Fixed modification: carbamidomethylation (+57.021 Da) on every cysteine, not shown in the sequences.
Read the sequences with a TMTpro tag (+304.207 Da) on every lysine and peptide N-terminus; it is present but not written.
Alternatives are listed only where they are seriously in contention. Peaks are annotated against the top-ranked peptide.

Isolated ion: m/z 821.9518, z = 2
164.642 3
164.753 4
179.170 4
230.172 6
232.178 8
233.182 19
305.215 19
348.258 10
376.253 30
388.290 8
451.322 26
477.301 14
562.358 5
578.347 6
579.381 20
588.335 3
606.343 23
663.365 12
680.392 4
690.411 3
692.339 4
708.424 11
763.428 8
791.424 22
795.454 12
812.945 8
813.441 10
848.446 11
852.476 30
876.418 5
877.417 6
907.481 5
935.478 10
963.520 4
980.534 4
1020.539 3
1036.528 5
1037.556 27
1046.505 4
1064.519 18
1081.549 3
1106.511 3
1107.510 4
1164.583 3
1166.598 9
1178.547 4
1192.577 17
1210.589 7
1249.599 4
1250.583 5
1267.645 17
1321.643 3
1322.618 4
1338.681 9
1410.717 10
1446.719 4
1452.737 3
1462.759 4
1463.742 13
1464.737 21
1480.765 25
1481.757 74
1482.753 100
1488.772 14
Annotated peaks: y1 = 451.322 | y2 = 579.381 | y3 = 708.424 | y4 = 795.454 | y5 = 852.476 | y6 = 980.534 | y7 = 1037.556 | y8 = 1166.598 | y9 = 1267.645 | b1 = 376.253 | b2 = 477.301 | b3 = 606.343 | b4 = 663.365 | b5 = 791.424 | b6 = 848.446 | b7 = 935.478 | b8 = 1064.519 | b9 = 1192.577 | y2-NH3 = 562.358 | y3-H2O = 690.411 | y7-NH3 = 1020.539 | b3-H2O = 588.335 | b8-H2O = 1046.505 | a1 = 348.258 | a3 = 578.347 | a5 = 763.428 | a7 = 907.481 | a8 = 1036.528 | a9 = 1164.583 | p-H2O²⁺ = 812.945 | p-NH3²⁺ = 813.441 | whole tag = 305.215
Possible identities:
* ATEGQGSEQK (confidence 99%)
Molecular formula: C56[13C]14H117N15[15N]4O25
Precursor error: +4.3 ppm
Share of listed intensity explained: 51%
Source protein: Antithrombin-III (SERPINC1, P41361)
Location: 63-72
Neutral mass: 1641.889 Da

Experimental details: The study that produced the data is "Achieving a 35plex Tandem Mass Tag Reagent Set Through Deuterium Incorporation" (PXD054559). The origin of the sample is Homo sapiens. The sample: material: cells. Enzyme: trypsin. Ion dissociation was performed by HCD.